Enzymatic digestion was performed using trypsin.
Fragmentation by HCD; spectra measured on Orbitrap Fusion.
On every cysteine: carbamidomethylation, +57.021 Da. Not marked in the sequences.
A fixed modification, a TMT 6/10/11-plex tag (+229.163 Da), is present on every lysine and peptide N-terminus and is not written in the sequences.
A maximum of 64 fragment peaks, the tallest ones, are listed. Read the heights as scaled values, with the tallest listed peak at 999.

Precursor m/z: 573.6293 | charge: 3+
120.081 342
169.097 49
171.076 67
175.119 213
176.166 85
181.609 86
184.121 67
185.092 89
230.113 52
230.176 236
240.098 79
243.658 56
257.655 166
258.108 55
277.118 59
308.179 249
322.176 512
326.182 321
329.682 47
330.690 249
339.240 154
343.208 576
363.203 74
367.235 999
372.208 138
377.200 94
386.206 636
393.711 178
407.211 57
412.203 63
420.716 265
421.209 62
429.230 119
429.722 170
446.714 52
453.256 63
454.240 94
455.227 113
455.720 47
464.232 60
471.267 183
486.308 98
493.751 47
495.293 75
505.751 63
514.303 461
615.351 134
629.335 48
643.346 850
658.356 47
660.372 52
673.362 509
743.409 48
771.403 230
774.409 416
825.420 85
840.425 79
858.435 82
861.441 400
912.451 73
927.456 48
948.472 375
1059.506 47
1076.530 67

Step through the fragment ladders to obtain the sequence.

Precursor: m/z 573.6293; charge: 3+; neutral mass: 1717.866 Da.

y series, reading in from the C-terminus, initial value water plus a proton (19.018):
y1 175.119: +156.101 = R
y3 343.208: +168.089 = possibly A + P
y4 471.267: +128.059 = Q
y6 673.362: +202.095 = possibly A + M, or T + T
y7 774.409: +101.047 = T
y8 861.441: +87.032 = S
y9 948.472: +87.031 = S
y10 1076.530: +128.058 = Q
MH+ exceeds the last y ion by 642.34, corresponding to residues left unassigned

b ladder as read from the N-terminus, with a proton (1.007) as the base:
b1 367.235: +366.228 = H with the terminal +229.16
b2 514.303: +147.068 = F
b3 643.346: +129.043 = E
b4 771.403: +128.057 = Q
b5 858.435: +87.032 = S

Sequence with mass gaps: HFEQSST[gap 202.095]Q[gap 168.089]R.

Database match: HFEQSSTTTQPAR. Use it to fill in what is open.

TT accounts for the 202.095 gap (calc. 202.095).
PA accounts for the 168.089 gap (calc. 168.090).
The peptide's calculated mass is 1717.859 Da.

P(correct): 0.99
Marked peaks:
175.119,y1+
343.208,y3+
471.267,y4+
673.362,y6+
774.409,y7+
861.441,y8+
948.472,y9+
1076.530,y10+
367.235,b1+
184.121,b1++
514.303,b2+
257.655,b2++
643.346,b3+
322.176,b3++
771.403,b4+
386.206,b4++
858.435,b5+
429.722,b5++
326.182,y3-NH3+
453.256,y4-H2O+
454.240,y4-NH3+
1059.506,y10-NH3+
377.200,b4-H2O++
840.425,b5-H2O+
420.716,b5-H2O++
421.209,b5-NH3++
927.456,b6-H2O+
464.232,b6-H2O++
339.240,a1+
486.308,a2+
615.351,a3+
743.409,a4+
169.097,internal PA
230.113,internal TQ
240.098,internal EQ-H2O
258.108,internal EQ
277.118,internal FE
120.081,immonium F